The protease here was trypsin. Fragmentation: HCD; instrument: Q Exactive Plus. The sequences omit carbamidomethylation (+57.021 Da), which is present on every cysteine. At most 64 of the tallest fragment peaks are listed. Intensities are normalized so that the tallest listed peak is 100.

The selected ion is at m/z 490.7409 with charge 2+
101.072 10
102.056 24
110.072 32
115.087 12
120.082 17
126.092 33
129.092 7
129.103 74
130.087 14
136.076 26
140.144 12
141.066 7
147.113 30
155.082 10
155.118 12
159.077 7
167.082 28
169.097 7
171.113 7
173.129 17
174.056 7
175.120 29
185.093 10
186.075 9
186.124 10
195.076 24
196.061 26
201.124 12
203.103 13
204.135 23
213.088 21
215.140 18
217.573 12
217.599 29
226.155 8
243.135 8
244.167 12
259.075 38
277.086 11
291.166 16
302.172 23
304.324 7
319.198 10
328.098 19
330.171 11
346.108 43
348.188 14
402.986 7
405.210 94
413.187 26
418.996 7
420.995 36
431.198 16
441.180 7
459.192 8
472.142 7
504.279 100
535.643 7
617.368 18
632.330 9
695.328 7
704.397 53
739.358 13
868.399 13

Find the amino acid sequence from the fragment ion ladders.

The precursor m/z of 490.7409 at charge 2+ translates to a neutral mass of 979.467 Da.

From the C-terminus, the y series, with water plus one proton (19.018) as its origin:
y1 147.113: +128.095 = K
y2 204.135: +57.022 = G
y3 291.166: +87.031 = S
y4 348.188: +57.022 = G
y5 405.210: +57.022 = G
y6 504.279: +99.069 = V
y7 617.368: +113.089 = L/I
y8 704.397: +87.029 = S
From the last y ion to the intact peptide (MH+): 276.08 = perhaps E + M(+15.99) (order unknown)

From these steps alone: [276.08]SLVGGSGK. Any L could be I.

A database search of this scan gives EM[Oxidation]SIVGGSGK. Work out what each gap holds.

276.08: EM[Oxidation], 276.078 by calculation
Peptide mass: 979.464 Da (calculated).

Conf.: 0.99
Peak labels: 102.056: a1 | 129.103: y1-H2O | 130.087: y1-NH3 | 147.113: y1 | 186.124: y2-H2O | 204.135: y2 | 213.088: b2-CH4SO | 259.075: b2-H2O | 277.086: b2 | 291.166: y3 | 346.108: b3-H2O | 348.188: y4 | 405.210: y5 | 459.192: b4-H2O | 504.279: y6 | 617.368: y7 | 704.397: y8